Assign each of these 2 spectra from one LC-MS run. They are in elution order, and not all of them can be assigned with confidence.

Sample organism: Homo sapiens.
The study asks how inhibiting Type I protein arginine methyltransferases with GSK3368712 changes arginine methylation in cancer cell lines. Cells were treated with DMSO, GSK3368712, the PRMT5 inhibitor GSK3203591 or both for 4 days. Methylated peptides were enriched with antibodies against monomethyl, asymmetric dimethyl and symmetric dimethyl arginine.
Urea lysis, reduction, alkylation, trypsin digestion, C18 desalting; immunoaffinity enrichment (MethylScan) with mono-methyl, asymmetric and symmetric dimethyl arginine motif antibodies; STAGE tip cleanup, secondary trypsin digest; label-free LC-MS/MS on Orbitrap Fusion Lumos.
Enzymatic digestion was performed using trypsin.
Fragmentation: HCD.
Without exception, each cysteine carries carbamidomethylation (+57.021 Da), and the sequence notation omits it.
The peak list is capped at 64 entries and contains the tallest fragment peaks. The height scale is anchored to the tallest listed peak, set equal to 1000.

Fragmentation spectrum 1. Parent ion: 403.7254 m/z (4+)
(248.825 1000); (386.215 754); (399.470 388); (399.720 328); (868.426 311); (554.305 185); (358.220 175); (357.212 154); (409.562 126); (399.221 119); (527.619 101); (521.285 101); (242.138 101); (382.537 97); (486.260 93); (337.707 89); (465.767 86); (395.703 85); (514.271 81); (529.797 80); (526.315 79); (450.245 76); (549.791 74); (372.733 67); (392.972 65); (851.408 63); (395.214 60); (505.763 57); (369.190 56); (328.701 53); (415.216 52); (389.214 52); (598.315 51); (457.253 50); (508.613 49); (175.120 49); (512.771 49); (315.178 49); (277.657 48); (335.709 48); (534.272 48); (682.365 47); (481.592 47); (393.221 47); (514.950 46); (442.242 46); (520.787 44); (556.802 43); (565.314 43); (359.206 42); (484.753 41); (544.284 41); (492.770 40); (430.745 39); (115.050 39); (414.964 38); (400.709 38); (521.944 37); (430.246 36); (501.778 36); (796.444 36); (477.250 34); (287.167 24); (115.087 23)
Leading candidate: not identified

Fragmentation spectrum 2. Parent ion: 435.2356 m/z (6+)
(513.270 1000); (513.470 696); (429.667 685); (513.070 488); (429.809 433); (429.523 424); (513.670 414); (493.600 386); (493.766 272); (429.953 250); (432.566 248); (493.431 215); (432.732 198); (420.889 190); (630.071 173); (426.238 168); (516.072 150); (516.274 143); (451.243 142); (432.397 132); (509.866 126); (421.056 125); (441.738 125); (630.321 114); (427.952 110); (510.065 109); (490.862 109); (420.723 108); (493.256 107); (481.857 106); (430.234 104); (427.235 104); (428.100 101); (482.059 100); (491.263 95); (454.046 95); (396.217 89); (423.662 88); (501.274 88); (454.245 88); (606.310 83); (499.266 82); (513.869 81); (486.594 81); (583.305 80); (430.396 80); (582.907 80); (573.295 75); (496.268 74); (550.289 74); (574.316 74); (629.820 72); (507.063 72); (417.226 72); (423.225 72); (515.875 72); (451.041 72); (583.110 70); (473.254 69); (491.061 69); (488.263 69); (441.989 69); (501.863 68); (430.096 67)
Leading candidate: no peptide assigned